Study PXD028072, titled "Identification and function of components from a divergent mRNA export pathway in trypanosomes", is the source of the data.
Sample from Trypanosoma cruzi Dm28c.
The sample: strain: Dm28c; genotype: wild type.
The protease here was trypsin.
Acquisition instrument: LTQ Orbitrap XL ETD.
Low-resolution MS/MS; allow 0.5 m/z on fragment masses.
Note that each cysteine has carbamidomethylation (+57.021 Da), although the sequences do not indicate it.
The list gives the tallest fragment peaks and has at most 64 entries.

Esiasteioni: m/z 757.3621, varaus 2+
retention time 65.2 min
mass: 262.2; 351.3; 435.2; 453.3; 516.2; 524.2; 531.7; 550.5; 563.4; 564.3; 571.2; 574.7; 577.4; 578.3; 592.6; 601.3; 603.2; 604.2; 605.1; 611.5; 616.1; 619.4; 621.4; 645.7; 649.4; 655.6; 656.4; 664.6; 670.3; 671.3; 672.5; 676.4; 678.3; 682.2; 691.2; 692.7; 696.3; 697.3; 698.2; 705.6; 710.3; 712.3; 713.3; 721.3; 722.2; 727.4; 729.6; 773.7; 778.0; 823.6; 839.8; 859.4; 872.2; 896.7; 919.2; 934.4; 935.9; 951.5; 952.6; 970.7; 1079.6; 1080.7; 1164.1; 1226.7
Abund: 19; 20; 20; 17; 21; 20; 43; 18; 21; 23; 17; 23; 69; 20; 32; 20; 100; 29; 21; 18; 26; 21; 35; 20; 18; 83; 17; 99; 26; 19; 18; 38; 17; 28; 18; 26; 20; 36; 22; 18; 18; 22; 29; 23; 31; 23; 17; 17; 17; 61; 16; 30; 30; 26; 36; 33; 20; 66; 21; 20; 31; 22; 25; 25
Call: DATFQQFVDSIDK, probability 99%
Mods: none
Formula: C67H100N16O24
Mass error: +0.0 ppm
Explained intensity: 28%
Stretches of unproven order: D1-A2, D9-I11, D12-K13
Fragment matches: 262.2 = y2+; 435.2 = b4+; 563.4 = b5+; 577.4 = y5+; 578.3 = y5+ 13C; 664.6 = y11++; 676.4 = y6+; 823.6 = y7+; 951.5 = y8+; 952.6 = y8+ 13C; 1079.6 = y9+; 1080.7 = y9+ 13C; 1226.7 = y10+